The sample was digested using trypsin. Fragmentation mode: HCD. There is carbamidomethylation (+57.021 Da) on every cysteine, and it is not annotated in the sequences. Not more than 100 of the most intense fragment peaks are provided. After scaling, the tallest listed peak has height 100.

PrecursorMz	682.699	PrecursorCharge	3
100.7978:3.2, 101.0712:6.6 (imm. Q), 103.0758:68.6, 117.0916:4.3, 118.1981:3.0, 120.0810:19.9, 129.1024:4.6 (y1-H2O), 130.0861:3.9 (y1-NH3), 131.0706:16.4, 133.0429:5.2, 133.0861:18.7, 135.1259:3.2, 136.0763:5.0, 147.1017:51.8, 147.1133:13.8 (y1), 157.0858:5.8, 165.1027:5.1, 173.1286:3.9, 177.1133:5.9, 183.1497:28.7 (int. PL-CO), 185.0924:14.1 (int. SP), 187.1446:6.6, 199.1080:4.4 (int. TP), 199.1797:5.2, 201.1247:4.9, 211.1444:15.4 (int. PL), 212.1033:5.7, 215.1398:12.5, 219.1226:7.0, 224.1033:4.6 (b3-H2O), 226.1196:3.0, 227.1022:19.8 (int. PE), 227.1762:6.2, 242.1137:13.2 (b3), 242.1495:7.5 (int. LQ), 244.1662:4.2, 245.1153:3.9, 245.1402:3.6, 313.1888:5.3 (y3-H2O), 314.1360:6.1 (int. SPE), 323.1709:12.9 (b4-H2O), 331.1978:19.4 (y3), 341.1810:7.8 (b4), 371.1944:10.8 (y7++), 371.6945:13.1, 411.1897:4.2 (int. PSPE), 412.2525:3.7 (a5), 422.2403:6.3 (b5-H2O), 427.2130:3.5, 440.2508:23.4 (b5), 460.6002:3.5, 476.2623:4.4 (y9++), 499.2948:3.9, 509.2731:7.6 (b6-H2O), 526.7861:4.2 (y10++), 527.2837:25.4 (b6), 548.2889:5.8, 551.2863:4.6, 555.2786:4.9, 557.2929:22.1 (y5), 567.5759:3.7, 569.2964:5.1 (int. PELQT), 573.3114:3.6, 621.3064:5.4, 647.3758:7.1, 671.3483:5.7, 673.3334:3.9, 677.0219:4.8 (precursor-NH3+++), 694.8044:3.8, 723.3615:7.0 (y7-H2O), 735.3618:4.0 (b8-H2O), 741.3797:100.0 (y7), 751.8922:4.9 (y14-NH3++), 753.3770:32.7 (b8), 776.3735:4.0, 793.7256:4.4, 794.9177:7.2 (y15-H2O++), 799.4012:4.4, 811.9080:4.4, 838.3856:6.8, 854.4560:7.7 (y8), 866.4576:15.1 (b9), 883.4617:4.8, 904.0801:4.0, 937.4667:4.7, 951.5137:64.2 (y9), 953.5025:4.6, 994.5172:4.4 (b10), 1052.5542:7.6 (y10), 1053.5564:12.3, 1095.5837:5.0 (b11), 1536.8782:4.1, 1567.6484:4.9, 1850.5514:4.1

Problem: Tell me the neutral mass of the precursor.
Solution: First m/z − 1.00728, then × 3: 2045.075 Da.

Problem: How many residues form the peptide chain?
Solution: Length: 20 residues.

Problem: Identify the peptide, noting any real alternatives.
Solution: PGSVVSPELQTPLPSPEPSK
Assignment confidence: 0.99

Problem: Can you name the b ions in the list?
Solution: b3, b4, b5, b6, b8, b9, b10 and b11.